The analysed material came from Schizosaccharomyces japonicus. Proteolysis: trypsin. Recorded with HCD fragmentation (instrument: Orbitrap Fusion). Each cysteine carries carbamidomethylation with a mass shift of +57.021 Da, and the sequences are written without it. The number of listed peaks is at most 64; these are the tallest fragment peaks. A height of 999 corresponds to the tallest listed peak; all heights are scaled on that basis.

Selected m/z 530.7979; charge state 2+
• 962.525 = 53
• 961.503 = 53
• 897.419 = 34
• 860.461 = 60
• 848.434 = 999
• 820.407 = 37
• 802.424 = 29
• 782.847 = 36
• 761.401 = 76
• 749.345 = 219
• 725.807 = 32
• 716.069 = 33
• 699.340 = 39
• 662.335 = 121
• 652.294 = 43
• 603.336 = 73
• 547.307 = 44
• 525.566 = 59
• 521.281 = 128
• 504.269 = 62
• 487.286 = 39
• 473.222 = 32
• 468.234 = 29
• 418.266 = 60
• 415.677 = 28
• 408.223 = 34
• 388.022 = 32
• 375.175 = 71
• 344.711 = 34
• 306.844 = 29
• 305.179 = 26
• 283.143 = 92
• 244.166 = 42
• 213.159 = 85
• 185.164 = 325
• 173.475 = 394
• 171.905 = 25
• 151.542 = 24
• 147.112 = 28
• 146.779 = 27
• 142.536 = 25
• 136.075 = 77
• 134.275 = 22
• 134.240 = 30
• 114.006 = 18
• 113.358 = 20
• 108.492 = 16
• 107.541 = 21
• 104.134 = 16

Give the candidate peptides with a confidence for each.
VISVDELASK
How sure: firm
Next best: none found

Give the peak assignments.
y(8) 848.434 | a(2) 185.164 | y(6) 662.335 | b(2) 213.159 | y(7) 761.401 | y(4) 418.266 | y(5) 547.307 | y(1) 147.112 | y(3) 305.179

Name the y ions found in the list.
y1, y3, y4, y5, y6, y7 and y8.

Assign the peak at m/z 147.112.
Ion: y(1). m/z: 147.112. Corresponds to the last residue (K), charge 1+.

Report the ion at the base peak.
Identity of m/z 848.434: y(8) - the last 8 residues (SVDELASK), charge 1+.